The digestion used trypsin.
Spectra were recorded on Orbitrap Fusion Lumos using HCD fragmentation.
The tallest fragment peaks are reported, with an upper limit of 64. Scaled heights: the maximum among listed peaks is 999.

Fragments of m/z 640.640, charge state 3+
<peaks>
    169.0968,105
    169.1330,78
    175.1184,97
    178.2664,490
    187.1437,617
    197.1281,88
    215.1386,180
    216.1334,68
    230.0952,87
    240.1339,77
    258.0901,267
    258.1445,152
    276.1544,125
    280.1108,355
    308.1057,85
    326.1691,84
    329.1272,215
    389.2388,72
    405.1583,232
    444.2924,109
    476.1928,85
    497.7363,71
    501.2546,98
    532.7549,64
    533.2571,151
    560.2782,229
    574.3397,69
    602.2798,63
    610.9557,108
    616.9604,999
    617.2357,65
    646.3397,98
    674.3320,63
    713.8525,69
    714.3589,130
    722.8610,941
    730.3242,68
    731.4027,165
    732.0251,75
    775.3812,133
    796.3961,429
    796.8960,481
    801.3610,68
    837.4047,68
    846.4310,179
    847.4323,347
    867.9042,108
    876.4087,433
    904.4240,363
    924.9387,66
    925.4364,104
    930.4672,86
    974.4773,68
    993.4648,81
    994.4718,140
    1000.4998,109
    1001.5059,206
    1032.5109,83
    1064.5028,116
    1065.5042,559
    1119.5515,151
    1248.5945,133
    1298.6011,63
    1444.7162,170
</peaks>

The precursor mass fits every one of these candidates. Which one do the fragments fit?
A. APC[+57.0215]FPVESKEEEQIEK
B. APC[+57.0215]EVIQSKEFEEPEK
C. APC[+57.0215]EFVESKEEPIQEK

Answer: A, APC[+57.0215]FPVESKEEEQIEK. The counts of b and y ions that match are 19 for A, 6 for B and 6 for C.

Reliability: confident
Fragment assignments: 169.0968 is b2, 258.1445 is y2-H2O, 276.1544 is y2, 326.1691 is int PVE, 329.1272 is b3, 389.2388 is y3, 405.1583 is int PC[+57.0215]F, 476.1928 is b4, 560.2782 is y9^2, 616.9604 is y15^3, 646.3397 is y5, 674.3320 is y11^2, 713.8525 is y12-H2O^2, 722.8610 is y12^2, 730.3242 is int PC[+57.0215]FPVE, 775.3812 is y6, 796.3961 is y13^2, 796.8960 is y13^2 M+1, 801.3610 is b7, 867.9042 is y14-NH3^2, 876.4087 is y14^2, 904.4240 is y7, 924.9387 is y15^2, 925.4364 is y15^2 M+1, 1032.5109 is y8, 1119.5515 is y9, 1248.5945 is y10, 1444.7162 is y12